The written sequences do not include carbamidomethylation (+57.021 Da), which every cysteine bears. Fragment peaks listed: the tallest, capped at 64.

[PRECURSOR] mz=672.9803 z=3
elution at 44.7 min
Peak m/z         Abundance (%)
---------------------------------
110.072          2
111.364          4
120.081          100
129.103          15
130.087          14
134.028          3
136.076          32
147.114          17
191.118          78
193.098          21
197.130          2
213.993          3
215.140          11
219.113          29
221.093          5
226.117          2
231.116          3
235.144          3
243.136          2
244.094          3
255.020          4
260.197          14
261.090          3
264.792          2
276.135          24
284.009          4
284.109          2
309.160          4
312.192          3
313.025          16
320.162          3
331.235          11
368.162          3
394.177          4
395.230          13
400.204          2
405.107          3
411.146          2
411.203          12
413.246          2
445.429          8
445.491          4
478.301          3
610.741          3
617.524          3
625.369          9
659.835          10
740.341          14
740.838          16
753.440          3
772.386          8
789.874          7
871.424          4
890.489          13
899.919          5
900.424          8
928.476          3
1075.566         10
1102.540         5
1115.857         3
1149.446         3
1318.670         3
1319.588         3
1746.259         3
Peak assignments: y1 (147.11), y2 (260.20), y3 (331.24), y4 (478.30), y5 (625.37), y6 (753.44), y7 (890.49), y13(2+) (740.34), y14(2+) (789.87), y16(2+) (899.92), b2 (219.11), b3 (276.14), y1-H2O (129.10), y1-NH3 (130.09), a2 (191.12), int. GY-CO (193.10), int. GY (221.09), int. GGE (244.09), int. GYV (320.16), int. FGY (368.16), imm(H) (110.07), imm(F) (120.08), imm(Y) (136.08), y13(2+) isotope (740.84), y16(2+) isotope (900.42)
Proposed peptide: AFGYVCGGEGQ(deam)HQFFAIK
Match probability: 98%
Lower-ranked matches: none close
Mods: deamidation on Q11
Molecular formula: C93H129N23O26S
Calculated monoisotopic mass: 2015.9200 Da
Error: -0.5 ppm
Explained intensity: 71%
Cleavages seen: 11 of 17
Species: Homo sapiens
Order not shown by the fragments: A1-F2, C6-Q11

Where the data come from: Biological source: Homo sapiens. Digest: trypsin. Peptides were fragmented with HCD.